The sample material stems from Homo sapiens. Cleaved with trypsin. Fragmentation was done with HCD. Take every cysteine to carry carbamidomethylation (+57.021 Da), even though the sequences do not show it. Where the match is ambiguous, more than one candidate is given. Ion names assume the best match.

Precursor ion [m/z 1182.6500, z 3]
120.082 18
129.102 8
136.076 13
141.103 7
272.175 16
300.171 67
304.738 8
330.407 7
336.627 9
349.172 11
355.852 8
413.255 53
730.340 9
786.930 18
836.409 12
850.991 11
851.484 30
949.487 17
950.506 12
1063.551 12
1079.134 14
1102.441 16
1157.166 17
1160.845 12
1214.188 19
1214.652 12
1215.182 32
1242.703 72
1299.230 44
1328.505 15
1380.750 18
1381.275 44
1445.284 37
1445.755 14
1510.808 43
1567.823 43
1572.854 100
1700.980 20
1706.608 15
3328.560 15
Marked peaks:
y14: 1572.85
y14^2: 786.93
y15 +K: 1700.98
y15^2: 850.99
y21^2: 1157.17
y23^2 +GG: 1214.19
y24^2 +G: 1242.70
y25^2 +L: 1299.23
y26^2 +Y: 1380.75
y27^2 +E: 1445.28
y28^2 +M: 1510.81
b2 +LW: 300.17
b3 +I: 413.26
b7: 949.49
a2: 272.18
Imm-Y: 136.08
Likeliest peptide: LWIIMEYLGGGSALDLLKPGPLEETYIATILR
Est. probability: 0.90
Other candidates: n/a
Precursor error: +0.7 ppm | Matched intensity: 60% | Cleavages seen: 11 of 31 | Protein's organism: Homo sapiens | Stretches of unproven order: L1-W2, S12-L17, P19-R32